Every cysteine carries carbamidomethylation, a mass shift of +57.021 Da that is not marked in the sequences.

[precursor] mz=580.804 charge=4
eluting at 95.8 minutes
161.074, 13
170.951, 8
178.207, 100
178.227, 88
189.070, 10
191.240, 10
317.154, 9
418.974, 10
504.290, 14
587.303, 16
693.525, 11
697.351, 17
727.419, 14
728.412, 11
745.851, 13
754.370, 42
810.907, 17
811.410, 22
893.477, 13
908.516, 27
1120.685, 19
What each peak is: 504.29 [y_3 +SK(gg)R]; 893.48 [y_6 +EFL]; 697.35 [y_10 2+]; 754.37 [y_11 2+ +N]; 810.91 [y_12 2+ +L]; 587.30 [b_6]; 745.85 [y_11-NH3 2+]; 811.41 [y_12 2+ isotope]
Best candidate: VGLTSEILNSFEHEFLSK(gg)R, 0.90
Modified residues: a diglycine remnant of ubiquitin on K18
Chemical formula: C103H162N28O33
Calculated monoisotopic mass: 2319.1859 Da
Matched intensity: 32%
Protein: DNA polymerase alpha subunit B (POLA2, Q14181)
Observed mass: 2319.187 Da
Order taken from the database: V1-E6, S10-H13, E14-L16, S17-R19

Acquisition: The sample material stems from Homo sapiens. Conditions of this sample: strain: HEK293T; material: cells; genotype: mysterin wild type overexpression; extract: K-ε-GG ubiquitin remnant peptide enrichment. The protease here was trypsin. Acquisition: HCD on Orbitrap Fusion Lumos.